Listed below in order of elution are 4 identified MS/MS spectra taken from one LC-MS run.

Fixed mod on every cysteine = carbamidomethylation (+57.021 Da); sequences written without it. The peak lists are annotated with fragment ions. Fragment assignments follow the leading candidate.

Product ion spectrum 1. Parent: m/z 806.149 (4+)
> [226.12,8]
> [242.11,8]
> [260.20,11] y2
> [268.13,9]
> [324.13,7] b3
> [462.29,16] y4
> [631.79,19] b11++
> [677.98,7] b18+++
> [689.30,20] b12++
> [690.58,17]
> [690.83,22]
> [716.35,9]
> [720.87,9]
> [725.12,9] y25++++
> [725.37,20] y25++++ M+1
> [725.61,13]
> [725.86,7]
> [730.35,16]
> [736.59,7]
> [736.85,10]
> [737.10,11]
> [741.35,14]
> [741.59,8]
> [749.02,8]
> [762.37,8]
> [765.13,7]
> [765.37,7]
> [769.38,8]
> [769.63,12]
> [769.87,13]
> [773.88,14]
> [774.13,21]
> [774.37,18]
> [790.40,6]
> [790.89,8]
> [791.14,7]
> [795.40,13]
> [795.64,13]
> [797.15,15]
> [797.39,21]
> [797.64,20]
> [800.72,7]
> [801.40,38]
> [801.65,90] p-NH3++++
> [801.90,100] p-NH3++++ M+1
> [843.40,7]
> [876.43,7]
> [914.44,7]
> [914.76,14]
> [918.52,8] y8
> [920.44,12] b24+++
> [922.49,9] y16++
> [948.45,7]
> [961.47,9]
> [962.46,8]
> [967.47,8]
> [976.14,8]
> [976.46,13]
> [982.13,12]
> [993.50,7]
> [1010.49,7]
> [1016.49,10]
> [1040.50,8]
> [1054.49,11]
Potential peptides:
* AHDGGRYYRADDANVVRDRDLEVDTTLK at M+1: 90%
Bonds covered: 7 of 27; Organism: Homo sapiens; Order not shown by the fragments: A1-D3, G4-D11, A13-D18, R19-D20, L21-D24, L27-K28

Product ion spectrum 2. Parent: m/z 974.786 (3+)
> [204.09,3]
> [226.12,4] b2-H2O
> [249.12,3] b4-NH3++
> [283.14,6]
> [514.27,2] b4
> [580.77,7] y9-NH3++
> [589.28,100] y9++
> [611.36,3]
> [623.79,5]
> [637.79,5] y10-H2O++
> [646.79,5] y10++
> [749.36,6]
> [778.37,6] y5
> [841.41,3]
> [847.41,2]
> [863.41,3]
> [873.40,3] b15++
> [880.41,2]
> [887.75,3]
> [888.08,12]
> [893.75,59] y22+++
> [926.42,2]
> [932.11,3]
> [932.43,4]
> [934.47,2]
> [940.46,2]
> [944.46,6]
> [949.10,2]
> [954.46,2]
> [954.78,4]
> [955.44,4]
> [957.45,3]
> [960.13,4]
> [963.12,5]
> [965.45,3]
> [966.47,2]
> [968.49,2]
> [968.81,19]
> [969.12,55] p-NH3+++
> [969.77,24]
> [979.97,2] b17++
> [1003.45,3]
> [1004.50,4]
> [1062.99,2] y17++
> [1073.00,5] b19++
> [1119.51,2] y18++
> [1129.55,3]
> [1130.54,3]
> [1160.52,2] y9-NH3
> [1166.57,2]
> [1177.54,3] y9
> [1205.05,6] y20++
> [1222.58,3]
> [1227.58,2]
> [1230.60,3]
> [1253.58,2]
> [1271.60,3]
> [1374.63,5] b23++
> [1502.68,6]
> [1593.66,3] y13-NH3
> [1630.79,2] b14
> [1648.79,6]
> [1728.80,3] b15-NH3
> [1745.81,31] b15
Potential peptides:
* KDNRGNLLQCICTGN[Deamidated]GRGEWKCER: 90%
Bonds covered: 9 of 23; Organism: Homo sapiens; Order not shown by the fragments: K1-D2, N3-R4, G5-N6, L8-G14, G16-R17, G18-E19, W20-E23

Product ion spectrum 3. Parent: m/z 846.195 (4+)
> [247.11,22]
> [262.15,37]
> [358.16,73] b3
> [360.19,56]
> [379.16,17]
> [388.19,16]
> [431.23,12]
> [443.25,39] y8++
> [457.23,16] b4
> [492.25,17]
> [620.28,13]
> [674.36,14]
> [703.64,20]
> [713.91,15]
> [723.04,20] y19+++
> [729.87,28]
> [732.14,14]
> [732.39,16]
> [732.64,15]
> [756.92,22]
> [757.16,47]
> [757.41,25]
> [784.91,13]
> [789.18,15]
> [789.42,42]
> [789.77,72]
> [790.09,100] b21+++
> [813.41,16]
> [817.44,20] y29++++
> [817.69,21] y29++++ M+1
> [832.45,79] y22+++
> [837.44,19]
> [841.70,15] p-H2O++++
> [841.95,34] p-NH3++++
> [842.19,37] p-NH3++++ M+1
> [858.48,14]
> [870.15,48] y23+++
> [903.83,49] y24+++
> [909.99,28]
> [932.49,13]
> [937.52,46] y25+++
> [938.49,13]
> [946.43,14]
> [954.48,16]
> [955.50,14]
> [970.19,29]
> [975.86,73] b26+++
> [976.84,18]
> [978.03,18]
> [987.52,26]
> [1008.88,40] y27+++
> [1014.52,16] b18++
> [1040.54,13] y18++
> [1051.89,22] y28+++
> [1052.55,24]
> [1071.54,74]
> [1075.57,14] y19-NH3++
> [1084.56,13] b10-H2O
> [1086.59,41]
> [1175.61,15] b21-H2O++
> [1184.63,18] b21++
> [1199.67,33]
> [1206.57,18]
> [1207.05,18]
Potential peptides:
* DLEVDTTLKSLSQQIENIRSPEGSRKNPAR: 90%
Bonds covered: 14 of 29; Organism: Homo sapiens; Order not shown by the fragments: K9-L11, Q13-I18, R19-P21, G23-K26, N27-R30

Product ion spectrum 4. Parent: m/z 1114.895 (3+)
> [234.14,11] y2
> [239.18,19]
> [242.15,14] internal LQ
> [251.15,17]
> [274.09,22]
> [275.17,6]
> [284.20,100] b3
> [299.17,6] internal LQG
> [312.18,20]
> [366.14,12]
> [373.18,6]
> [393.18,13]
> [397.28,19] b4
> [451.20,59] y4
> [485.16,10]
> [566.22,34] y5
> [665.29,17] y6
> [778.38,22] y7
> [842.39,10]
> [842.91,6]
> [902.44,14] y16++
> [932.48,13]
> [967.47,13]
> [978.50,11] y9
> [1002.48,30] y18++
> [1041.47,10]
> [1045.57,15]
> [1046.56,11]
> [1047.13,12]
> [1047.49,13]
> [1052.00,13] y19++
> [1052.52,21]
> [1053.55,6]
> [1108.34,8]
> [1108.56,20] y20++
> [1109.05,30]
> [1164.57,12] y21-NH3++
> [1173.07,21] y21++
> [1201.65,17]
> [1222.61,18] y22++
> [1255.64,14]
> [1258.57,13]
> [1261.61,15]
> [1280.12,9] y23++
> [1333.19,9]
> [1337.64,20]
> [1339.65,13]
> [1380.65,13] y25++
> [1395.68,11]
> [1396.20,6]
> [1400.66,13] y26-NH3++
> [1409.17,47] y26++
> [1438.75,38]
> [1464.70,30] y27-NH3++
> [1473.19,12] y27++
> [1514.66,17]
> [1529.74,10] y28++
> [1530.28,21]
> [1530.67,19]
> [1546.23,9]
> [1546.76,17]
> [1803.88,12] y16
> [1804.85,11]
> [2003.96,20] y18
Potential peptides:
* AVILQGSNDVELVAEGNSRFTYTVLVDGCSK at M+1: 90%
Bonds covered: 17 of 30; Organism: Homo sapiens; Order not shown by the fragments: A1-I3, S7-N8, A14-E15, G16-Y22, T23-V24, G28-C29, S30-K31

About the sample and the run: The analysed material came from Homo sapiens. Conditions of this sample: strain: primary adipose-derived stem cells; medium: StemPro E8 serum- and albumin-free medium; time: 24 h preconditioning; method: nanoUPLC C18 reversed phase, Q Exactive Plus, positive mode, label-free. Enzymatic digestion was performed using trypsin. Fragmentation mode: HCD.